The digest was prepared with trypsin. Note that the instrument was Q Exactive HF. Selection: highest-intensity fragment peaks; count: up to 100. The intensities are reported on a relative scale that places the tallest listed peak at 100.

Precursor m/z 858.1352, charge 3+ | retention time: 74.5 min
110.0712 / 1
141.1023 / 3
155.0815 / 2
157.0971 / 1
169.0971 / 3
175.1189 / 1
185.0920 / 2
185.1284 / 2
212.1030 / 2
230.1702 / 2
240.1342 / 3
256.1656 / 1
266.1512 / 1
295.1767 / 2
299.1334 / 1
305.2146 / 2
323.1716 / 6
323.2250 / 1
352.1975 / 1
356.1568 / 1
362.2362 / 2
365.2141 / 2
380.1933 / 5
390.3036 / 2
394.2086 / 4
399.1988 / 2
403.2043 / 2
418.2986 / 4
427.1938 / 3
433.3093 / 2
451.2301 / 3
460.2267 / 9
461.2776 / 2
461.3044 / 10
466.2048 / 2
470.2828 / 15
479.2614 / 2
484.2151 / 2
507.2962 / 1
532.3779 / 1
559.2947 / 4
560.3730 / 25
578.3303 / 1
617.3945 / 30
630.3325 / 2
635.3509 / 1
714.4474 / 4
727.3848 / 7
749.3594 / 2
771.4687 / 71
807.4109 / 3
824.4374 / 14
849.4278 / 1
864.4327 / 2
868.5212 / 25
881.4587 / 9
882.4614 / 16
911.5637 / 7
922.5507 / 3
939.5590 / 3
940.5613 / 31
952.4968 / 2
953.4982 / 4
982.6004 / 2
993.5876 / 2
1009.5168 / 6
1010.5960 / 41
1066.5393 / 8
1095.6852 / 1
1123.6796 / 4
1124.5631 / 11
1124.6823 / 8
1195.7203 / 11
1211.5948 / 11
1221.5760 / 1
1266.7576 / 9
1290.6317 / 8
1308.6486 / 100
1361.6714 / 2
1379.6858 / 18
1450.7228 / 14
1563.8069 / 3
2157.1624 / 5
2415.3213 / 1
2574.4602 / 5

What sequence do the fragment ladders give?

The precursor appears at m/z 858.1352 with charge 3+; its neutral mass is 2571.384 Da.

y series, C-terminal end first, starting from the mass of water plus a proton (19.018):
y1 175.1189: +156.1011 = R
y(n) 403.2043: +228.0854 = perhaps M + P, or N + N (order unknown)
y(n) 460.2267: +57.0224 = G
y(n) 559.2947: +99.0680 = V
y(n) 630.3325: +71.0378 = A
y(n) 727.3848: +97.0523 = P
y(n) 824.4374: +97.0526 = P
y(n) 881.4587: +57.0213 = G
y(n) 952.4968: +71.0381 = A
y(n) 1009.5168: +57.0200 = G
y(n) 1066.5393: +57.0225 = G
Gap from the last y ion to MH+: 1505.85 = residues left unassigned

Series: b; read from: N-terminus; start: a proton (1.007):
b1 362.2362: +361.2289 = G with the terminal +304.21
b2 461.3044: +99.0682 = V
b3 560.3730: +99.0686 = V
b4 617.3945: +57.0215 = G
b5 714.4474: +97.0529 = P
b6 771.4687: +57.0213 = G
b7 868.5212: +97.0525 = P
b8 939.5590: +71.0378 = A
b9 1010.5960: +71.0370 = A
b10 1123.6796: +113.0836 = L/I

Joining the ladders at b 1123.6796 and y 1066.5393: 383.18 = residues left unassigned

Combined: [+304.2071]-GVVGPGPAAL(383.18 Da)GGAGPPAVG(228.0854 Da)R. These steps give only the mass of each gap. Mass does not tell L from I, so L stands for either.

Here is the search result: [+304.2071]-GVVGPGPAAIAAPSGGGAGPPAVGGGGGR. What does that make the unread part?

AAPSG accounts for the 383.18 gap (calc. 383.180).
GGGG accounts for the 228.0854 gap (calc. 228.086).
Peptide mass: 2571.384 Da (calculated).

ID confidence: very strong, 99%
Annotated peaks: 141.1023 int PA-CO, 155.0815 int GP, 157.0971 int VG, 169.0971 int PA, 175.1189 y1+, 185.0920 int PS, 185.1284 int AI, 212.1030 int GPG, 240.1342 int PAA, 256.1656 int VVG, 266.1512 int PPA, 299.1334 int PSGG, 305.2146 cleaved tag, 323.1716 int PGPA, 356.1568 int PSGGG, 362.2362 b1+, 394.2086 int PGPAA, 403.2043 y5+, 427.1938 int PSGGGA, 433.3093 a2+, 460.2267 y6+, 461.3044 b2+, 479.2614 int PPAVGG, 507.2962 int PGPAAI, 532.3779 a3+, 559.2947 y7+, 560.3730 b3+, 617.3945 b4+, 630.3325 y8+, 714.4474 b5+, 727.3848 y9+, 771.4687 b6+, 807.4109 y10-NH3+, 824.4374 y10+, 864.4327 y11-NH3+, 868.5212 b7+, 881.4587 y11+, 911.5637 a8+, 939.5590 b8+, 952.4968 y12+, 982.6004 a9+, 1009.5168 y13+, 1010.5960 b9+, 1066.5393 y14+, 1095.6852 a10+, 1123.6796 b10+